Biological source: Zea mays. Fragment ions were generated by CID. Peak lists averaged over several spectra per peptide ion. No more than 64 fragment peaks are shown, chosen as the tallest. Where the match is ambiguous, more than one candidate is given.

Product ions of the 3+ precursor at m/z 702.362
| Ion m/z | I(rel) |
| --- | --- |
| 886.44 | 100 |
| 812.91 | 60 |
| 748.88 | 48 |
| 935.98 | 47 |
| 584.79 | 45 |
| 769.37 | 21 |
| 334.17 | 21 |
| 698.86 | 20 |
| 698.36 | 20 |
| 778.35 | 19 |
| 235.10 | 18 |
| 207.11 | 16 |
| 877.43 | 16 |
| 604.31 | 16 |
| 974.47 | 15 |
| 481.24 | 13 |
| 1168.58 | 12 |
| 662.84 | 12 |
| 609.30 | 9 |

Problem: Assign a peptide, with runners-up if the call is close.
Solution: SFVFQTARPPPVGSSWWR [99%]

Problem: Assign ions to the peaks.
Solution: 778.35 -> y(6), 974.47 -> y(8), 1168.58 -> y(10), 584.79 -> y(10)^2+, 662.84 -> y(11)^2+, 698.36 -> y(12)^2+, 748.88 -> y(13)^2+, 812.91 -> y(14)^2+, 886.44 -> y(15)^2+, 935.98 -> y(16)^2+, 235.10 -> b(2), 334.17 -> b(3), 481.24 -> b(4), 609.30 -> b(5), 207.11 -> a(2), 698.86 -> y(12)^2+ M+1

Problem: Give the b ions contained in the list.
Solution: b2, b3, b4 and b5.

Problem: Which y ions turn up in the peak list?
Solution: y6, y8, y10, y11, y12, y13, y14, y15 and y16.

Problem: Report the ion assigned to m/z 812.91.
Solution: What appears at m/z 812.91 is y(14)^2+, namely the last 14 residues (QTARPPPVGSSWWR), charge 2+.